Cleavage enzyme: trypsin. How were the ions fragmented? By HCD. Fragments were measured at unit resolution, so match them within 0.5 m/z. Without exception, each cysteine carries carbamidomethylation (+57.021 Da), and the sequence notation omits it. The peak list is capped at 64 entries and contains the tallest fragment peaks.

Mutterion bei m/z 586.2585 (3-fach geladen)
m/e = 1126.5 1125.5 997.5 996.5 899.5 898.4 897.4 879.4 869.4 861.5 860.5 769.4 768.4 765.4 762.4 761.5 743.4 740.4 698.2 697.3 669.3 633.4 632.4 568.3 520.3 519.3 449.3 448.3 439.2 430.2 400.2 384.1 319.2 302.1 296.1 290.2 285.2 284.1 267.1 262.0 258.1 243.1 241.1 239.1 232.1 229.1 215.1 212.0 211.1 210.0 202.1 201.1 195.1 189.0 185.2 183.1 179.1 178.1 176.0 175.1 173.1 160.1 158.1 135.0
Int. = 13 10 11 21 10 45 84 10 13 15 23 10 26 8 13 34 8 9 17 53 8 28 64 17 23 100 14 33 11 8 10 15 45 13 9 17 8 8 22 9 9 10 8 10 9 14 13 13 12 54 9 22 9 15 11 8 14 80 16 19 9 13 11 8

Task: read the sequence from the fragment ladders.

Since the precursor at m/z 586.2585 has charge 3+, its neutral mass is 1755.754 Da.

Start at 19.018 (water plus a proton) and follow the y series from the C-terminus:
y1 175.1: +156.1 = R
y2 232.1: +57.0 = G
y3 319.2: +87.1 = S
y4 448.3: +129.1 = E
y5 519.3: +71.0 = A
y6 632.4: +113.1 = L/I
y7 761.5: +129.1 = E
y8 860.5: +99.0 = V
From the last y ion to the whole peptide (MH+): 896.3 = an unresolved gap

For the b series, read from the N-terminus and start from a proton (1.007):
b2 267.1: +266.1 = maybe E + H; order not shown
b4 439.2: +172.1 = maybe A + T, or D + G; order not shown
b5 568.3: +129.1 = E
b6 697.3: +129.0 = E
b7 768.4: +71.1 = A
b8 897.4: +129.0 = E
b9 996.5: +99.1 = V
b10 1125.5: +129.0 = E

Sequence with mass gaps: {266.1}{172.1}EEAEVELAESGR. L = Leu or Ile.

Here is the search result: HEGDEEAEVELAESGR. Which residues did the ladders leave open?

266.1 Da is HE, whose residues add up to 266.102.
172.1 Da is GD, whose residues add up to 172.048.
Whole peptide: calculated 1755.755 Da, measured 1755.754.

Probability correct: 99%
Assigned peaks:
175.1 y1
232.1 y2
239.1 a2
267.1 b2
319.2 y3
439.2 b4
448.3 y4
519.3 y5
520.3 y5+i
568.3 b5
632.4 y6
633.4 y6+i
669.3 a6
697.3 b6
698.2 b6+i
740.4 a7
743.4 y7-18
761.5 y7
762.4 y7+i
768.4 b7
769.4 b7+i
860.5 y8
861.5 y8+i
879.4 b8-18
897.4 b8
898.4 b8+i
996.5 b9
997.5 b9+i
1125.5 b10